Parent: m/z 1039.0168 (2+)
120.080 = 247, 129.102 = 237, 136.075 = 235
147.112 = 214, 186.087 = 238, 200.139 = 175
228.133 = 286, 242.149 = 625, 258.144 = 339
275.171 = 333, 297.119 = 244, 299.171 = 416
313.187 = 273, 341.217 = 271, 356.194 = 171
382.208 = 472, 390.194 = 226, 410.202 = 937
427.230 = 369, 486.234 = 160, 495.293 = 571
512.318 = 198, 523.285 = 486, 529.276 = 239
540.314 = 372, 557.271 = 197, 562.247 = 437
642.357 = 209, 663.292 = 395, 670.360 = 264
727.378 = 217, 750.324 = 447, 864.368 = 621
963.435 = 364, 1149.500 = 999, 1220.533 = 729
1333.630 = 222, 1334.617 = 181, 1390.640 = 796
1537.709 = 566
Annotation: y1 147.112 | y2 275.171 | y3 390.194 | y5 562.247 | y6 663.292 | y7 750.324 | y8 864.368 | y9 963.435 | y11 1149.500 | y12 1220.533 | y13 1333.630 | y14 1390.640 | y15 1537.709 | b3 242.149 | b4 313.187 | b5 427.230 | b6 540.314 | y1-H2O 129.102 | y2-NH3 258.144 | b5-NH3 410.202 | b6-NH3 523.285 | b7-NH3 670.360 | b8-NH3 727.378 | a6 512.318 | internal AN 186.087 | internal NL-CO 200.139 | internal NL 228.133 | internal IAN 299.171 | internal GIAN 356.194 | imm(F) 120.080
Matches:
1. AGIANLFGLAGEVNSTGDDQK (firm)
Mods: none; Chemical formula: C88H141N25O33; Monoisotopic mass: 2076.0124 Da; Precursor mass error: +3.2 ppm; Matched intensity: 81%; Bond coverage: 16 of 20; Source protein: Fructose-1,6-bisphosphatase, cytosolic (PCOR1329_LOCUS28817, A0ABN9SFS9); Protein positions: 72-92

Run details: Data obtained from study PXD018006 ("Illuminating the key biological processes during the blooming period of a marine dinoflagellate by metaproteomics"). The biological material was derived from Prorocentrum donghaiense. Trypsin digestion, Strata-X C18 desalting, high-pH reversed-phase fractionation into 10 fractions, each analysed twice by nano-LC-MS/MS on a Q Exactive HF, data-dependent top-30 acquisition, label-free. Experimental condition: material: cells (field phytoplankton); setting: coastal sea, dinoflagellate bloom area; extract: tryptic peptides, high-pH reversed-phase fraction. Proteolytic enzyme: trypsin. Acquisition: HCD on Q Exactive HF.